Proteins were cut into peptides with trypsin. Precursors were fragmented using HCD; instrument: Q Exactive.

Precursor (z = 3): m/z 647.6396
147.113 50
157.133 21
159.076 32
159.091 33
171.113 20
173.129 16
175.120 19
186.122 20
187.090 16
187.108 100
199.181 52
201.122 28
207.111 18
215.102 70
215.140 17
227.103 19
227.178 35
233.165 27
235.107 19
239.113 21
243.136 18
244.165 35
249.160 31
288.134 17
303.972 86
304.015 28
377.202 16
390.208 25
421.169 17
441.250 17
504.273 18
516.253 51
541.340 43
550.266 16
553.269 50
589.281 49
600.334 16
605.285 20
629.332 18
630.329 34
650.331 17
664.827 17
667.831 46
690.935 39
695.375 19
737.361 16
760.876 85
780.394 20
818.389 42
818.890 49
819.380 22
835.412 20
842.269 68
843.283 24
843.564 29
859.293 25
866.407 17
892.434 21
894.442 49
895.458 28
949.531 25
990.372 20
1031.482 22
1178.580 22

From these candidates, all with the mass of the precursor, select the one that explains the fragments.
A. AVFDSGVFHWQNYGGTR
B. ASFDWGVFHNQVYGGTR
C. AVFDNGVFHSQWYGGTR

B; ASFDWGVFHNQVYGGTR. In terms of matched b and y ions, the counts are 4 for A, 13 for B and 4 for C.

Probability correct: 99%
Ion assignments:
- 175.120: y1 +R
- 390.208: y4 +GGT
- 553.269: y5 +Y
- 780.394: y7 +QV
- 894.442: y8 +N
- 1031.482: y9 +H
- 516.253: y9++
- 1178.580: y10 +F
- 667.831: y12++ +GV
- 760.876: y13++ +W
- 818.389: y14++ +D
- 159.076: b2 +AS
- 421.169: b4 +FD
- 630.329: y11-H2O++
- 288.134: b3-H2O
- 159.091: imm. W
- 818.890: y14++ isotope